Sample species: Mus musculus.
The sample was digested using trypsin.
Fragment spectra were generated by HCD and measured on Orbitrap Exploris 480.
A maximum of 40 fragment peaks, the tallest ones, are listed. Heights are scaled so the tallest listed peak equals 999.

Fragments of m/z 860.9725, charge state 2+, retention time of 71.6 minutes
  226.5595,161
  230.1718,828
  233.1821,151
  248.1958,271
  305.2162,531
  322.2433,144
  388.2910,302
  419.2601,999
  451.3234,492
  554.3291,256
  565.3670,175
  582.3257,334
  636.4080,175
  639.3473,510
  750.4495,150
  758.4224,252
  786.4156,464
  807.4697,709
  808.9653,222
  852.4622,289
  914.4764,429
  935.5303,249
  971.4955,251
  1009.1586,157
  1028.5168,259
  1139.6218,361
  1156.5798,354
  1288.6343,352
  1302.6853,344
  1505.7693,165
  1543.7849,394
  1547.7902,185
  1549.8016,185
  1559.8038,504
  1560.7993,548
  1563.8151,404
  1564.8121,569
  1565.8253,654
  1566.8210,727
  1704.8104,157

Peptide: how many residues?
10 amino acid residues.

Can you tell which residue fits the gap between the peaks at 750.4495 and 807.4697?
The gap amounts to 57.0202; the matching residue is glycine (G) at residue mass 57.0215.

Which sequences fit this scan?
(tmtpro)-NYGFQGGQNK(tmtpro)
Est. probability: 0.99

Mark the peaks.
305.22: cleaved tag; 419.26: b1; 451.32: y1; 554.33: a2; 565.37: y2; 582.33: b2; 639.35: b3; 750.45: y4; 758.42: a4; 786.42: b4; 807.47: y5; 852.46: precursor-NH3(2+); 914.48: b5; 935.53: y6; 971.50: b6; 1028.52: b7; 1139.62: y8; 1156.58: b8; 1302.69: y9

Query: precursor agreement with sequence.
Calculation gives m/z 860.9668, hence an error of +6.7 ppm.

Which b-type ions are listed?
b1, b2, b3, b4, b5, b6, b7 and b8.

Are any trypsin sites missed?
The peptide contains none.

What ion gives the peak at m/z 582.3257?
Peak at m/z 582.3257, assigned b2: the first 2 residues (NY), charge 1+.